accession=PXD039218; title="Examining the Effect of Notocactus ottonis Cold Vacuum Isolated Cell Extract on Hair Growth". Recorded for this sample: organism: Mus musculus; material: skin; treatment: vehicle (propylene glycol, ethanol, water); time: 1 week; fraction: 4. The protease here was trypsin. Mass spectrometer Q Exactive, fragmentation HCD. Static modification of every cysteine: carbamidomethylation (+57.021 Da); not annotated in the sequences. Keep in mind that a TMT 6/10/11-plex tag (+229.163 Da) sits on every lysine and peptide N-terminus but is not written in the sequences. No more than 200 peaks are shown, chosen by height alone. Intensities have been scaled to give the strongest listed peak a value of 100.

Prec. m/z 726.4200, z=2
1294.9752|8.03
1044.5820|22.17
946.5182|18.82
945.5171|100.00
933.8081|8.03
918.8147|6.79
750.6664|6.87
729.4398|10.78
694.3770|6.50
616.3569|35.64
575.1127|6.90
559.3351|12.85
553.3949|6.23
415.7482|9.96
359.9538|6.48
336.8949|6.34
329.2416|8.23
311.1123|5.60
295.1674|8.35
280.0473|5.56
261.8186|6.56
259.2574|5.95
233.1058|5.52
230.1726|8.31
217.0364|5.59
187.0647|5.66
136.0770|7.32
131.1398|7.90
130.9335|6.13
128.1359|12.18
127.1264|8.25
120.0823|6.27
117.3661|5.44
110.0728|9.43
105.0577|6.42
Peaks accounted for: reporter ion (127.1264), reporter ion (128.1359), reporter ion (131.1398), Imm-Y (136.0770), whole tag (230.1726), y2 (295.1674), b1 (329.2416), b3 (559.3351), b4 (616.3569), b5 (729.4398), b7 (945.5171), b7 isotope (946.5182), b8 (1044.5820)
Possible identities: {"VTEGLTDVILY": "99%"}
Mods: only the fixed ones; Calculated mass: 1450.8122 Da; Precursor error: +9.1 ppm; Bonds covered: 7 of 10; Source protein: Heterogeneous nuclear ribonucleoprotein Q (Syncrip, Q7TMK9); Location: 266-276